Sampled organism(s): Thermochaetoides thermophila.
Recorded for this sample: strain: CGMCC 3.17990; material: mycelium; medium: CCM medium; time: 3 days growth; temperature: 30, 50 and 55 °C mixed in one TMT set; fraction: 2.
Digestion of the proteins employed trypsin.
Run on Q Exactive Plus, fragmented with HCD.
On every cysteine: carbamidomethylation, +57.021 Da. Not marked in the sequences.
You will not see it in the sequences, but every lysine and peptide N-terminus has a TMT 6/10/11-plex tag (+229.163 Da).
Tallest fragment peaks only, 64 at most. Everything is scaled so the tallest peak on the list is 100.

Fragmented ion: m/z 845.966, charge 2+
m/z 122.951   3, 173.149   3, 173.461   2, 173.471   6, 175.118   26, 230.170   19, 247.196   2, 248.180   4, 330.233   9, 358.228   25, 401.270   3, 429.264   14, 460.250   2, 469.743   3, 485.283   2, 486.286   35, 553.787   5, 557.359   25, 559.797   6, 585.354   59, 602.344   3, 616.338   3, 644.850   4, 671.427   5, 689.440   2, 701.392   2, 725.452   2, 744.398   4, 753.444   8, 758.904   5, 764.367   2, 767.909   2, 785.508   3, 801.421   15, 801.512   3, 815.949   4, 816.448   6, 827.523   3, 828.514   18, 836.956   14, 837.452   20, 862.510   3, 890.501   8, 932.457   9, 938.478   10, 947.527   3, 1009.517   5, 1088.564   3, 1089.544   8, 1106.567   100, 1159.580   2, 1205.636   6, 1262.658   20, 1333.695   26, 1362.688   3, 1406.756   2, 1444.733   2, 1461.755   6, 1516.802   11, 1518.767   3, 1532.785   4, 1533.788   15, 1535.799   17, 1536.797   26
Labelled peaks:
* 175.118 = y1
* 460.250 = y4
* 744.398 = y8
* 801.421 = y9
* 938.478 = y10
* 469.743 = y10²⁺
* 1009.517 = y11
* 1106.567 = y12
* 553.787 = y12²⁺
* 1205.636 = y13
* 1262.658 = y14
* 1333.695 = y15
* 358.228 = b1
* 429.264 = b2
* 486.286 = b3
* 585.354 = b4
* 753.444 = b6
* 890.501 = b7
* 947.527 = b8
* 559.797 = b11²⁺
* 616.338 = b12²⁺
* 644.850 = b13²⁺
* 701.392 = b14²⁺
* 1516.802 = b15
* 758.904 = b15²⁺
* 1088.564 = y12-H2O
* 1089.544 = y12-NH3
* 330.233 = a1
* 401.270 = a2
* 557.359 = a4
* 725.452 = a6
* 862.510 = a7
* 836.956 = p-H2O²⁺
* 837.452 = p-NH3²⁺
* 230.170 = cleaved tag
Potential peptides:
1. QAGVPAHGGGGIGLDR [90%]
Cleavages seen: 13 of 15 | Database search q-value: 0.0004 | Protein match: Probable aspartate--tRNA ligase, cytoplasmic (CTHT_0014660, G0S1S7) | Protein positions: 557-572 | Taxon: Chaetomium thermophilum | Order taken from the database: none